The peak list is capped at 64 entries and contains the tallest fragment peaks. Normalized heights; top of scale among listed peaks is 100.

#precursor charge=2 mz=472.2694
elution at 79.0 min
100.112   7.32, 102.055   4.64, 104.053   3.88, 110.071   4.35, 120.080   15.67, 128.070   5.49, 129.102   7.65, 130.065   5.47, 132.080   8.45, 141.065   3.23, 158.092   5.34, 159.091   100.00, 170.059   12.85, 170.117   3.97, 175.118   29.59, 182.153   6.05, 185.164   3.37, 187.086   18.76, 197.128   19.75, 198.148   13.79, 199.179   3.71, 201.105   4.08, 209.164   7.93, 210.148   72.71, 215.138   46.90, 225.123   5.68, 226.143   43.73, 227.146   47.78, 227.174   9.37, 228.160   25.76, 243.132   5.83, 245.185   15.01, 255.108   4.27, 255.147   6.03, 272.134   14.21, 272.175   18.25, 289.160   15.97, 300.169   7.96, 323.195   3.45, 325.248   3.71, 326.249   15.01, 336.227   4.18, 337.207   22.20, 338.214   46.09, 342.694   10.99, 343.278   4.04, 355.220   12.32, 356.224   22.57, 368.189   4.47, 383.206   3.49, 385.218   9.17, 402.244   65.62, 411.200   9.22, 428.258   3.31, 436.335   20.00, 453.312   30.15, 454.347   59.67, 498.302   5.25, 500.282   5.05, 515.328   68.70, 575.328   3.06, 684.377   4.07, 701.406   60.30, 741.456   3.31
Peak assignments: [(102.06, "a1"), (158.09, "y1-NH3"), (159.09, "Imm-W"), (175.12, "y1"), (199.18, "int. IL-CO"), (215.14, "a2"), (225.12, "b2-H2O"), (227.17, "int. IL"), (243.13, "b2"), (272.13, "y2-NH3"), (272.18, "int. LW-CO"), (289.16, "y2"), (300.17, "int. LW"), (342.69, "y5-NH3 2+"), (385.22, "y3-NH3"), (402.24, "y3"), (411.20, "b3-H2O"), (498.30, "y4-NH3"), (515.33, "y4"), (684.38, "y5-NH3"), (701.41, "y5")]
Likeliest peptide: ELWILNR
Conf.: 99%
Other possibilities: none close
Formula: C44H70N12O11
Calculated mass: 942.5287 Da
Mass error: -4.7 ppm
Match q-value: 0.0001
Species: Homo sapiens
Neutral mass: 942.524 Da
Order taken from the database: E1-L2

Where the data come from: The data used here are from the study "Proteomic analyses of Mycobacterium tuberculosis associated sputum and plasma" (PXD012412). Organisms in this study: Mycobacterium tuberculosis and Homo sapiens. Recorded for this sample: extract: FASP tryptic digest. The digesting enzyme was trypsin. Setup: Q Exactive, HCD.